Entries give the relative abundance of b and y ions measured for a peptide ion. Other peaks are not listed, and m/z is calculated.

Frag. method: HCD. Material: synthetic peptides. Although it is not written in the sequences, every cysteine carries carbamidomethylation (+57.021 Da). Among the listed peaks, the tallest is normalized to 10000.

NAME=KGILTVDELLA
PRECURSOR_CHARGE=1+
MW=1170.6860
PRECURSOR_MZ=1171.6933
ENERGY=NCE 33
# ProductMz,Int.,annotation
186.124,484,b2
299.208,3918,b3
412.292,6538,b4
513.340,4141,b5
612.408,5615,b6
727.435,6763,b7
856.477,7871,b8
969.562,10000,b9
1082.646,4102,b10
//

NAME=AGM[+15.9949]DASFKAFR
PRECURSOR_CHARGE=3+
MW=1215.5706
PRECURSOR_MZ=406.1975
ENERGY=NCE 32
# ProductMz,Int.,annotation
129.066,2163,b2
175.119,2822,y1
197.116,115,y3++
261.163,637,y4++
276.101,341,b3
322.187,2659,y2
334.698,1235,y5++
378.214,2798,y6++
391.128,583,b4
393.224,10000,y3
413.732,3772,y7++
462.165,152,b5
471.246,4988,y8++
521.319,6265,y4
544.763,1365,y9++
573.274,2537,y10++
668.388,4722,y5
755.420,8633,y6
826.457,4407,y7
941.484,6221,y8
//

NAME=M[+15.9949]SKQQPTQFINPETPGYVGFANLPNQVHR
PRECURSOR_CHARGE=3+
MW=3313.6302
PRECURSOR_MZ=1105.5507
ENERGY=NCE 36
# ProductMz,Int.,annotation
175.119,4834,y1
312.178,1975,y2
363.170,686,b3
411.246,1157,y3
473.227,1768,b8++
491.228,1536,b4
546.761,709,b9++
619.287,2849,b5
653.348,646,y5
716.340,897,b6
750.401,10000,y6
817.387,560,b7
834.934,790,y15++
863.485,2839,y7
885.458,517,y16++
945.446,1268,b8
977.528,3618,y8
1048.565,3743,y9
1092.514,897,b9
1195.633,1639,y10
1252.655,8579,y11
1319.641,896,b11
1351.723,2991,y12
1571.808,802,y14
1668.860,3643,y15
//

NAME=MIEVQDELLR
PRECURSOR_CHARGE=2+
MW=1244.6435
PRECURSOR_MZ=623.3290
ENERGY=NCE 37
# ProductMz,Int.,annotation
175.119,2896,y1
245.132,4714,b2
288.203,866,y2
374.174,2400,b3
387.211,51,y6++
401.287,1617,y3
473.243,58,b4
530.330,4463,y4
645.357,3035,y5
773.415,4749,y6
872.484,5659,y7
1001.526,10000,y8
1114.610,1164,y9
//

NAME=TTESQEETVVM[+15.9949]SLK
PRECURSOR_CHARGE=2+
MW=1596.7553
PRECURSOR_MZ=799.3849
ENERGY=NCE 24
# ProductMz,Int.,annotation
147.113,1290,y1
203.103,2827,b2
260.197,449,y2
332.145,2344,b3
347.229,3521,y3
419.177,2064,b4
494.264,5098,y4
547.236,1569,b5
590.300,563,y10++
593.333,6655,y5
633.816,1344,y11++
676.278,2141,b6
692.401,3191,y6
698.337,4075,y12++
748.861,536,y13++
793.449,6909,y7
805.321,1547,b7
906.369,580,b8
922.491,8237,y8
1005.437,673,b9
1051.534,10000,y9
1104.505,415,b10
1179.593,3306,y10
1266.625,6367,y11
1395.667,2080,y12
//

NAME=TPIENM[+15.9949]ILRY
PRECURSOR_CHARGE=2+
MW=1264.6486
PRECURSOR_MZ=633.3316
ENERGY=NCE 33
# ProductMz,Int.,annotation
182.081,1378,y1
199.108,3799,b2
312.192,1736,b3
338.182,1350,y2
441.234,1296,b4
451.266,1796,y3
542.795,1669,b9++
564.350,1542,y4
582.808,10000,y9++
711.386,1301,y5
825.429,5034,y6
954.471,9331,y7
1067.555,5044,y8
//

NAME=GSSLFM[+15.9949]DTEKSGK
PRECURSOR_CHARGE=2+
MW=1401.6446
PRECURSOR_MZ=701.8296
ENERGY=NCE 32
# ProductMz,Int.,annotation
145.061,431,b2
147.113,2192,y1
204.134,2598,y2
232.093,2195,b3
291.166,4695,y3
345.177,2346,b4
419.261,3228,y4
456.211,2167,y8++
492.245,782,b5
529.745,6392,y9++
548.304,1194,y5
586.287,3032,y10++
629.803,3374,y11++
639.281,210,b6
649.352,4221,y6
673.319,1447,y12++
764.378,6621,y7
855.355,745,b8
911.414,8760,y8
1058.482,10000,y9
1171.566,1215,y10
1199.525,760,b11
1256.546,408,b12
1258.598,308,y11
//